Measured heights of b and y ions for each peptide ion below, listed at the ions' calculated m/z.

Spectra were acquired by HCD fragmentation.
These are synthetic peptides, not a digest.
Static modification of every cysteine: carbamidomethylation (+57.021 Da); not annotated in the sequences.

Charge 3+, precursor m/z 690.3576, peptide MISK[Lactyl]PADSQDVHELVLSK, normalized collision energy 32
mz:769.396 RelativeIntensity:100 annotation:y14++
mz:245.132 RelativeIntensity:33 annotation:b2
mz:234.145 RelativeIntensity:29 annotation:y2
mz:347.229 RelativeIntensity:24 annotation:y3
mz:147.113 RelativeIntensity:13 annotation:y1
mz:1537.786 RelativeIntensity:12 annotation:y14
mz:825.483 RelativeIntensity:11 annotation:y7
mz:1039.578 RelativeIntensity:9 annotation:y9
mz:332.164 RelativeIntensity:8 annotation:b3
mz:869.455 RelativeIntensity:7 annotation:y15++
mz:924.551 RelativeIntensity:7 annotation:y8
mz:685.352 RelativeIntensity:7 annotation:y12++
mz:446.297 RelativeIntensity:7 annotation:y4
mz:688.424 RelativeIntensity:6 annotation:y6
mz:1440.733 RelativeIntensity:5 annotation:y13
mz:720.870 RelativeIntensity:5 annotation:y13++
mz:559.381 RelativeIntensity:5 annotation:y5
mz:627.838 RelativeIntensity:5 annotation:y11++
mz:515.747 RelativeIntensity:5 annotation:b9++
mz:1254.669 RelativeIntensity:3 annotation:y11
mz:1369.696 RelativeIntensity:3 annotation:y12
mz:413.245 RelativeIntensity:3 annotation:y7++
mz:532.280 RelativeIntensity:3 annotation:b4
mz:912.971 RelativeIntensity:3 annotation:y16++
mz:1167.637 RelativeIntensity:2 annotation:y10
mz:1030.487 RelativeIntensity:2 annotation:b9
mz:462.779 RelativeIntensity:2 annotation:y8++
mz:451.718 RelativeIntensity:1 annotation:b8++
mz:902.429 RelativeIntensity:1 annotation:b8
mz:700.370 RelativeIntensity:1 annotation:b6
mz:350.689 RelativeIntensity:1 annotation:b6++
mz:629.333 RelativeIntensity:1 annotation:b5
mz:812.388 RelativeIntensity:1 annotation:b14++
mz:520.293 RelativeIntensity:1 annotation:y9++
mz:815.397 RelativeIntensity:1 annotation:b7

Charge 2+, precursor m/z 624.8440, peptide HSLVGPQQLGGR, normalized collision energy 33
mz:812.437 RelativeIntensity:100 annotation:y8
mz:225.098 RelativeIntensity:84 annotation:b2
mz:1111.622 RelativeIntensity:76 annotation:y11
mz:1024.590 RelativeIntensity:69 annotation:y10
mz:911.506 RelativeIntensity:61 annotation:y9
mz:755.416 RelativeIntensity:29 annotation:y7
mz:338.182 RelativeIntensity:28 annotation:b3
mz:437.251 RelativeIntensity:20 annotation:b4
mz:175.119 RelativeIntensity:14 annotation:y1
mz:289.162 RelativeIntensity:12 annotation:y3
mz:494.272 RelativeIntensity:9 annotation:b5
mz:402.246 RelativeIntensity:8 annotation:y4
mz:960.526 RelativeIntensity:3 annotation:b9
mz:232.140 RelativeIntensity:3 annotation:y2

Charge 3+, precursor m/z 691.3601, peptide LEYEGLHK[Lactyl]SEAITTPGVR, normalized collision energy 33
mz:630.357 RelativeIntensity:100 annotation:y6
mz:428.262 RelativeIntensity:77 annotation:y4
mz:915.473 RelativeIntensity:69 annotation:y16++
mz:1030.553 RelativeIntensity:65 annotation:y10
mz:243.134 RelativeIntensity:58 annotation:b2
mz:175.119 RelativeIntensity:45 annotation:y1
mz:743.441 RelativeIntensity:43 annotation:y7
mz:1230.669 RelativeIntensity:39 annotation:y11
mz:814.478 RelativeIntensity:38 annotation:y8
mz:529.309 RelativeIntensity:34 annotation:y5
mz:684.367 RelativeIntensity:32 annotation:y12++
mz:1329.632 RelativeIntensity:30 annotation:b11
mz:979.995 RelativeIntensity:21 annotation:y17++
mz:1367.728 RelativeIntensity:17 annotation:y12
mz:943.521 RelativeIntensity:17 annotation:y9
mz:769.420 RelativeIntensity:15 annotation:y14++
mz:1258.595 RelativeIntensity:13 annotation:b10
mz:833.942 RelativeIntensity:12 annotation:y15++
mz:214.634 RelativeIntensity:9 annotation:y4++
mz:406.197 RelativeIntensity:6 annotation:b3
mz:842.404 RelativeIntensity:6 annotation:b7
mz:629.801 RelativeIntensity:6 annotation:b10++
mz:665.320 RelativeIntensity:5 annotation:b11++
mz:740.910 RelativeIntensity:5 annotation:y13++
mz:1442.716 RelativeIntensity:5 annotation:b12
mz:1042.520 RelativeIntensity:5 annotation:b8
mz:331.209 RelativeIntensity:5 annotation:y3
mz:265.158 RelativeIntensity:3 annotation:y5++

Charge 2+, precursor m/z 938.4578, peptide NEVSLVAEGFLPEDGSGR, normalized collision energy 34
mz:717.316 RelativeIntensity:100 annotation:y7
mz:1234.570 RelativeIntensity:97 annotation:y12
mz:175.119 RelativeIntensity:94 annotation:y1
mz:244.093 RelativeIntensity:93 annotation:b2
mz:376.194 RelativeIntensity:88 annotation:y4
mz:1034.490 RelativeIntensity:81 annotation:y10
mz:1333.638 RelativeIntensity:63 annotation:y13
mz:343.161 RelativeIntensity:56 annotation:b3
mz:1533.754 RelativeIntensity:34 annotation:y15
mz:830.400 RelativeIntensity:25 annotation:y8
mz:430.193 RelativeIntensity:21 annotation:b4
mz:1446.722 RelativeIntensity:21 annotation:y14
mz:491.221 RelativeIntensity:19 annotation:y5
mz:1163.533 RelativeIntensity:19 annotation:y11
mz:977.469 RelativeIntensity:18 annotation:y9
mz:543.277 RelativeIntensity:15 annotation:b5

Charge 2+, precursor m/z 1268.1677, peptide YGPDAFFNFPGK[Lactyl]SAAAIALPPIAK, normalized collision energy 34
mz:525.340 RelativeIntensity:100 annotation:y5
mz:1476.878 RelativeIntensity:13 annotation:y15
mz:428.287 RelativeIntensity:12 annotation:y4
mz:638.424 RelativeIntensity:8 annotation:y6
mz:218.150 RelativeIntensity:7 annotation:y2
mz:709.461 RelativeIntensity:7 annotation:y7
mz:651.277 RelativeIntensity:7 annotation:b6
mz:504.209 RelativeIntensity:5 annotation:b5
mz:1059.457 RelativeIntensity:4 annotation:b9
mz:798.346 RelativeIntensity:4 annotation:b7
mz:1122.688 RelativeIntensity:4 annotation:y12
mz:893.582 RelativeIntensity:3 annotation:y9
mz:707.327 RelativeIntensity:3 annotation:b12++

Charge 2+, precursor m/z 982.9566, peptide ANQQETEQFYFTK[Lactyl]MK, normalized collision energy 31
mz:1394.666 RelativeIntensity:100 annotation:y10
mz:726.385 RelativeIntensity:100 annotation:y5
mz:186.087 RelativeIntensity:87 annotation:b2
mz:579.317 RelativeIntensity:78 annotation:y4
mz:314.146 RelativeIntensity:78 annotation:b3
mz:478.269 RelativeIntensity:76 annotation:y3
mz:1293.618 RelativeIntensity:59 annotation:y9
mz:147.113 RelativeIntensity:56 annotation:y1
mz:889.449 RelativeIntensity:54 annotation:y6
mz:1164.576 RelativeIntensity:43 annotation:y8
mz:1523.709 RelativeIntensity:40 annotation:y11
mz:1036.517 RelativeIntensity:39 annotation:y7
mz:442.204 RelativeIntensity:38 annotation:b4
mz:278.153 RelativeIntensity:38 annotation:y2
mz:571.247 RelativeIntensity:28 annotation:b5
mz:1651.767 RelativeIntensity:6 annotation:y12
mz:826.387 RelativeIntensity:5 annotation:y12++
mz:890.417 RelativeIntensity:4 annotation:y13++
mz:1076.464 RelativeIntensity:4 annotation:b9
mz:801.337 RelativeIntensity:3 annotation:b7

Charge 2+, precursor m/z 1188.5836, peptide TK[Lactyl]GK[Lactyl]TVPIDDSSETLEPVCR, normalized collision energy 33
mz:302.171 RelativeIntensity:100 annotation:b2
mz:359.193 RelativeIntensity:85 annotation:b3
mz:559.309 RelativeIntensity:40 annotation:b4
mz:175.119 RelativeIntensity:27 annotation:y1

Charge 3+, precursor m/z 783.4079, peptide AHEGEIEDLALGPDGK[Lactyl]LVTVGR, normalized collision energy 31
mz:175.119 RelativeIntensity:100 annotation:y1
mz:557.317 RelativeIntensity:71 annotation:y10++
mz:1065.485 RelativeIntensity:63 annotation:b10
mz:881.364 RelativeIntensity:54 annotation:b8
mz:644.409 RelativeIntensity:51 annotation:y6
mz:1170.648 RelativeIntensity:46 annotation:y11
mz:618.299 RelativeIntensity:46 annotation:b12++
mz:1113.626 RelativeIntensity:36 annotation:y10
mz:432.257 RelativeIntensity:32 annotation:y4
mz:232.140 RelativeIntensity:28 annotation:y2
mz:441.185 RelativeIntensity:26 annotation:b8++
mz:642.370 RelativeIntensity:25 annotation:y12++
mz:497.727 RelativeIntensity:22 annotation:b9++
mz:901.547 RelativeIntensity:22 annotation:y8
mz:531.325 RelativeIntensity:21 annotation:y5
mz:994.448 RelativeIntensity:19 annotation:b9
mz:1016.573 RelativeIntensity:18 annotation:y9
mz:637.294 RelativeIntensity:18 annotation:b6
mz:1283.732 RelativeIntensity:15 annotation:y12
mz:909.449 RelativeIntensity:15 annotation:b17++
mz:1178.569 RelativeIntensity:15 annotation:b11
mz:209.103 RelativeIntensity:14 annotation:b2
mz:585.828 RelativeIntensity:13 annotation:y11++
mz:331.209 RelativeIntensity:9 annotation:y3
mz:1504.691 RelativeIntensity:8 annotation:b15
mz:524.210 RelativeIntensity:8 annotation:b5
mz:1354.769 RelativeIntensity:7 annotation:y13
mz:198.087 RelativeIntensity:7 annotation:b4++
mz:1235.590 RelativeIntensity:7 annotation:b12
mz:533.246 RelativeIntensity:6 annotation:b10++
mz:395.167 RelativeIntensity:5 annotation:b4
mz:977.528 RelativeIntensity:4 annotation:y18++
mz:1087.552 RelativeIntensity:3 annotation:b21++
mz:844.525 RelativeIntensity:3 annotation:y7
mz:1447.670 RelativeIntensity:2 annotation:b14
mz:1467.853 RelativeIntensity:1 annotation:y14
mz:1070.560 RelativeIntensity:1 annotation:y20++

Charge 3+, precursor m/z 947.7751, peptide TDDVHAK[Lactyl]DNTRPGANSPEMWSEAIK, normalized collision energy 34
mz:332.109 RelativeIntensity:100 annotation:b3
mz:1137.545 RelativeIntensity:93 annotation:y20++
mz:147.113 RelativeIntensity:65 annotation:y1
mz:1102.026 RelativeIntensity:54 annotation:y19++
mz:989.448 RelativeIntensity:51 annotation:b18++
mz:1054.969 RelativeIntensity:51 annotation:b19++
mz:568.236 RelativeIntensity:48 annotation:b5
mz:260.197 RelativeIntensity:35 annotation:y2
mz:217.082 RelativeIntensity:34 annotation:b2
mz:639.273 RelativeIntensity:34 annotation:b6
mz:1206.074 RelativeIntensity:31 annotation:y21++
mz:547.309 RelativeIntensity:30 annotation:y5
mz:331.234 RelativeIntensity:28 annotation:y3
mz:839.389 RelativeIntensity:27 annotation:b7
mz:1001.968 RelativeIntensity:27 annotation:y18++
mz:876.401 RelativeIntensity:25 annotation:b16++
mz:1256.046 RelativeIntensity:21 annotation:b22++
mz:954.416 RelativeIntensity:20 annotation:b8

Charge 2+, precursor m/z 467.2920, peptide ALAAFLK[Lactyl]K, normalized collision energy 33
mz:185.128 RelativeIntensity:100 annotation:b2
mz:749.456 RelativeIntensity:96 annotation:y6
mz:347.229 RelativeIntensity:80 annotation:y2
mz:678.419 RelativeIntensity:51 annotation:y5
mz:607.381 RelativeIntensity:43 annotation:y4
mz:460.313 RelativeIntensity:41 annotation:y3
mz:256.166 RelativeIntensity:31 annotation:b3
mz:147.113 RelativeIntensity:26 annotation:y1
mz:375.231 RelativeIntensity:12 annotation:y6++

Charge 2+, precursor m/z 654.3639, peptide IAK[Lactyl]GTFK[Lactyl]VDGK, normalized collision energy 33
mz:923.483 RelativeIntensity:100 annotation:y8
mz:1123.599 RelativeIntensity:32 annotation:y9
mz:319.161 RelativeIntensity:23 annotation:y3
mz:385.245 RelativeIntensity:23 annotation:b3
mz:204.134 RelativeIntensity:22 annotation:y2
mz:1194.636 RelativeIntensity:21 annotation:y10
mz:418.230 RelativeIntensity:20 annotation:y4
mz:765.414 RelativeIntensity:20 annotation:y6
mz:866.462 RelativeIntensity:20 annotation:y7
mz:562.303 RelativeIntensity:18 annotation:y9++
mz:618.346 RelativeIntensity:16 annotation:y5
mz:185.128 RelativeIntensity:13 annotation:b2
mz:272.160 RelativeIntensity:10 annotation:b5++
mz:147.113 RelativeIntensity:7 annotation:y1
mz:597.822 RelativeIntensity:3 annotation:y10++
mz:890.498 RelativeIntensity:1 annotation:b7
mz:690.382 RelativeIntensity:1 annotation:b6
mz:442.266 RelativeIntensity:1 annotation:b4